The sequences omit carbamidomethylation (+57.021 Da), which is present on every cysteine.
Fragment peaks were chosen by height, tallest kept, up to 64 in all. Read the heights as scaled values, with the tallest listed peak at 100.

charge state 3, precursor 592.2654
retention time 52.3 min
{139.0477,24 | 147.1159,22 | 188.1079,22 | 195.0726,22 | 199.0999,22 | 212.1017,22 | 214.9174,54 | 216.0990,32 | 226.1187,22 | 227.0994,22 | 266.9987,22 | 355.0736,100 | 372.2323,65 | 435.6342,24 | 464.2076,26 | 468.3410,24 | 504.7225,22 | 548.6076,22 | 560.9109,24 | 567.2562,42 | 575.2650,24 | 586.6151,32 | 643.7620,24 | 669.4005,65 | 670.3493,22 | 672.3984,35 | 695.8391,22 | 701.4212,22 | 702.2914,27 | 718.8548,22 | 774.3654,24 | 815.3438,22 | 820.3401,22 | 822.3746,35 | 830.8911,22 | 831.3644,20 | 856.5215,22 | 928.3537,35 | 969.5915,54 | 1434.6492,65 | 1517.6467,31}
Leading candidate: NPEPWETVDPTVPQK + a calcium ion in place of two protons (+37.947 Da) (site open), 0.40
Matched peaks:
mz,ion
147.1159,y1+
372.2323,y3+
669.4005,y6+
822.3746,y7+
1434.6492,y12+
830.8911,y14++
212.1017,b2+
567.2562,y10-H2O++
195.0726,b2-NH3+

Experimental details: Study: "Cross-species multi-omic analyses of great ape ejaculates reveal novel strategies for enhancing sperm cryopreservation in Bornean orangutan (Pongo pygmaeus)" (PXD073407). Species listed for the study: Pan troglodytes and Pongo pygmaeus. Sample details: material: sperm cells. Digestion was done with trypsin. MS used: Orbitrap Fusion.